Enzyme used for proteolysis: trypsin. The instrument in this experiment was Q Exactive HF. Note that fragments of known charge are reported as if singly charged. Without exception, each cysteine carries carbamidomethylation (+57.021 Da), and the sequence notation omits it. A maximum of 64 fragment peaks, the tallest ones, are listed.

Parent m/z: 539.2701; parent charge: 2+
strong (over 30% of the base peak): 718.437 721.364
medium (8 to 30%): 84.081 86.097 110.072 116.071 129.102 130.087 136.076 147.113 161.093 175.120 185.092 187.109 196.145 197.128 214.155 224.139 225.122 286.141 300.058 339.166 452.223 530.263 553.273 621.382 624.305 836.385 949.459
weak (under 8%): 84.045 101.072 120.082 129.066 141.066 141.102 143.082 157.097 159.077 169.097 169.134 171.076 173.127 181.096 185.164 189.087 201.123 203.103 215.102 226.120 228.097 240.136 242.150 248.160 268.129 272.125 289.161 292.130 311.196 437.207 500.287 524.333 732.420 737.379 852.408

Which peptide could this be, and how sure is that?
- QLDPATYNR - 99%

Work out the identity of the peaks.
Q-NH3 immonium at 84.045; L/I immonium at 86.097; a1 at 101.072; Y immonium at 136.076; internal PA-CO at 141.102; internal PA at 169.097; y1 at 175.120; a2 at 214.155; b2-H2O at 224.139; b2-NH3 at 225.122; b2 at 242.150; y2 at 289.161; b3-H2O at 339.166; b4-NH3 at 437.207; y3 at 452.223; p-H2O 2+ at 530.263; y4 at 553.273; y5 at 624.305; y6 at 721.364; y7 at 836.385; y8 at 949.459